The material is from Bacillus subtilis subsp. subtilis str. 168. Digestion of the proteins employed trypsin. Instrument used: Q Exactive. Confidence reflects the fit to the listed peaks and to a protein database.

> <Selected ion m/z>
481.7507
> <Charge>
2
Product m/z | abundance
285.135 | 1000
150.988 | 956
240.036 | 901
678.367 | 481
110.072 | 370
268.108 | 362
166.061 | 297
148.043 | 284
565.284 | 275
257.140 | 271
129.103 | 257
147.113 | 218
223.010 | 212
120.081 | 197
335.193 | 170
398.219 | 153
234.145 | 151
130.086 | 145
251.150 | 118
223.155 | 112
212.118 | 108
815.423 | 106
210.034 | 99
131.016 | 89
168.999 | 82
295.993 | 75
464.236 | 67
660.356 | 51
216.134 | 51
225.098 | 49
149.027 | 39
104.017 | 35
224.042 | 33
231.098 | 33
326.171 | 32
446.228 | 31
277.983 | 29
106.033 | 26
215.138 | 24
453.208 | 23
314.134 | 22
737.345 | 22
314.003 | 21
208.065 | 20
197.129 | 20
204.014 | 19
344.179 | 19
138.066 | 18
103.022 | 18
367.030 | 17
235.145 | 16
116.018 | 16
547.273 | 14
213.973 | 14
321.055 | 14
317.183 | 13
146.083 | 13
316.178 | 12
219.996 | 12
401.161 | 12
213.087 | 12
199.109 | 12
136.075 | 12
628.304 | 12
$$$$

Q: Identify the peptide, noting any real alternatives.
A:
1) FHITETSK: secure, 99%

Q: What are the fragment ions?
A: Imm-H (110.072); Imm-F (120.081); y1-H2O (129.103); y1-NH3 (130.086); y1 (147.113); internal IT-H2O (197.129); internal TE-H2O (213.087); internal IT (215.138); y2-H2O (216.134); internal HI-CO (223.155); internal TE (231.098); y2 (234.145); internal HI (251.150); a2 (257.140); b2 (285.135); y3-H2O (317.183); internal ITE-H2O (326.171); y3 (335.193); internal ITE (344.179); b3 (398.219); y4-H2O (446.228); y4 (464.236); y5-H2O (547.273); y5 (565.284); b5 (628.304); y6-H2O (660.356); y6 (678.367); y7 (815.423)

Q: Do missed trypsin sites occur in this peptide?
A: No.

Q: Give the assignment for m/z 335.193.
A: The peak at m/z 335.193 is assigned to y3, which represents the last 3 residues (TSK), charge 1+.

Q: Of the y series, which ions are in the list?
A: y1, y2, y3, y4, y5, y6 and y7.

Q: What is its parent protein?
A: DNA-directed RNA polymerase subunit beta' (rpoC, P37871), residues 631 to 638.